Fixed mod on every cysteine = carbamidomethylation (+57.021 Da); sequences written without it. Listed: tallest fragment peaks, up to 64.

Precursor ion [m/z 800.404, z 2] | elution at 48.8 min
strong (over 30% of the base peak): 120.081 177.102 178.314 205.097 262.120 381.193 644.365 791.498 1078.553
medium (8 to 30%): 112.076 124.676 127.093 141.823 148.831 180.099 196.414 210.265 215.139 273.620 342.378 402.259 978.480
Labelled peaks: 644.37 [y6], 1078.55 [y10], 205.10 [b2], 262.12 [b3], 177.10 [a2], 215.14 [int. IT], 120.08 [imm. F]
Possible peptides:
  GFGFITFADPSVVDK, 90%
Mods: none
Formula: C76H110N16O22
Neutral mass: 1598.793 Da
Residues whose order the peaks leave open: G1-F2, F4-I5, T6-D9, P10-K15

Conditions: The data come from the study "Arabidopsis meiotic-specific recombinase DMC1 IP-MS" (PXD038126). The sample was taken from Arabidopsis thaliana. Sample details: treatment: anti-FLAG immunoprecipitation. Protease used: trypsin. The fragmentation method was HCD, and the measurements were made on Orbitrap Fusion Lumos.